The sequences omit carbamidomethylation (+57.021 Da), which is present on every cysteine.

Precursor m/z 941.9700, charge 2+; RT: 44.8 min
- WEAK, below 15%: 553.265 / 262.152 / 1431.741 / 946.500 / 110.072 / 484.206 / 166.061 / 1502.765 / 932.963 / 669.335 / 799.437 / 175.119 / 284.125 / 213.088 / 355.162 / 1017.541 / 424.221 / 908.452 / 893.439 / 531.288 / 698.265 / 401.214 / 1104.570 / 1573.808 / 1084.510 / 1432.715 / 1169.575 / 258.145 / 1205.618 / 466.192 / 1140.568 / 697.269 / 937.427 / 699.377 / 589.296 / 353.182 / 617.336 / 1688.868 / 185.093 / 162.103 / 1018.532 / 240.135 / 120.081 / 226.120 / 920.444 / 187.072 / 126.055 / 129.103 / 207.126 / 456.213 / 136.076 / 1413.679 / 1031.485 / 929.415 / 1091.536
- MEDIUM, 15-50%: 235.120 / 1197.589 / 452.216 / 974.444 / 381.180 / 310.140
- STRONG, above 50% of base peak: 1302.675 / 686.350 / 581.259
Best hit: PPDAAEPTSAFLPPTESR
Conf.: very strong
PTMs: none
Elemental formula: C83H127N21O29
Calculated monoisotopic mass: 1881.9109 Da
Precursor mass error: +7.7 ppm
Cleavages seen: 14 of 17
Protein's organism: Homo sapiens
Measured neutral mass: 1881.925 Da
Order taken from the database: P2-D3, P14-E16
Peaks accounted for: 120.081 imm(F); 175.119 y1; 185.093 int. PD-CO; 187.072 int. DA; 213.088 int. PD; 262.152 y2; 284.125 int. PDA; 310.140 b3; 353.182 a4; 355.162 int. PDAA; 381.180 b4; 424.221 a5; 452.216 b5; 484.206 int. PDAAE; 553.265 a6; 581.259 b6; 589.296 y5; 617.336 int. PTSAFL; 686.350 y6; 799.437 y7; 893.439 y17++; 932.963 precursor-H2O++; 937.427 b10; 946.500 y8; 1017.541 y9; 1084.510 b11; 1104.570 y10; 1197.589 b12; 1205.618 y11; 1302.675 y12; 1502.765 y14; 1573.808 y15

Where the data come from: Taxon: Homo sapiens. For digestion, trypsin was used. MS/MS fragmentation: HCD.